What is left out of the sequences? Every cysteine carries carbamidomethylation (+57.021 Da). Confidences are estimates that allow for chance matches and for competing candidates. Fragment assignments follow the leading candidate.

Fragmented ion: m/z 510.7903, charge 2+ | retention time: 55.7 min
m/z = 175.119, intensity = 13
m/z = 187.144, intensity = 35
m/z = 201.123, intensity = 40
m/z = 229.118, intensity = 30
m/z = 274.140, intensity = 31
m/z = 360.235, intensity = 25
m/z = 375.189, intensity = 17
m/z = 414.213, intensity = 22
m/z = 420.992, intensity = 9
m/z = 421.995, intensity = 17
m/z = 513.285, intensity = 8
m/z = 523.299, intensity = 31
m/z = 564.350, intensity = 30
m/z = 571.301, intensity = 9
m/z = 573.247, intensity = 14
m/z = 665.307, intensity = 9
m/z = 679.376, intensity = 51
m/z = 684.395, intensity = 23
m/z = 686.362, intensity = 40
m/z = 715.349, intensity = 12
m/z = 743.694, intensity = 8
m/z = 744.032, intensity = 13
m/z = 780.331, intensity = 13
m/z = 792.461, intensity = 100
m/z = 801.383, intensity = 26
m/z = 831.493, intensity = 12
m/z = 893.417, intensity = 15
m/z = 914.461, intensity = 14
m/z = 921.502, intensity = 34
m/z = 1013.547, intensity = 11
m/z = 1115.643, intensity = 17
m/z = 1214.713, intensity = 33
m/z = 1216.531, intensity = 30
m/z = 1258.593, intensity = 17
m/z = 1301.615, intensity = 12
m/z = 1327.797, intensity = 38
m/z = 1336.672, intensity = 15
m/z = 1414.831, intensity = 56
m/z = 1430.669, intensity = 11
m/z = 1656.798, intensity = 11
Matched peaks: y1 at 175.119; a2 at 201.123; b2 at 229.118; y4 at 564.350; y5 at 679.376; y6 at 792.461; y7 at 921.502
Proposed sequence: VEIDYLLR - 99%
Modified residues: none
Molecular formula: C47H77N11O14
Precursor error: +0.9 ppm
Intensity explained: 31%
Bonds covered: 5 of 7
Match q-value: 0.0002
Protein: Chorismate mutase (ARO7, Q59TS4)
Organism: Candida albicans
Neutral mass: 1019.566 Da
Looks chimeric with: LSLVGNILKDQSLK, charge 3, m/z 509.98; its peaks: y7 at 831.493; y10 at 1115.643; y11 at 1214.713; y12 at 1327.797; y13 at 1414.831

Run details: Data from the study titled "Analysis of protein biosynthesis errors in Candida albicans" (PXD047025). Taxonomy: Candida albicans. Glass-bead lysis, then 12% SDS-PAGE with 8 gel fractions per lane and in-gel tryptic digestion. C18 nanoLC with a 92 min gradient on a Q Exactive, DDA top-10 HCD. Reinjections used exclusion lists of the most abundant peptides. Experimental condition: strain: T0; genotype: wild type; material: cells; medium: YPD; time: exponential phase (OD 1.0-1.5). Digestion was done with trypsin. Measured on Q Exactive.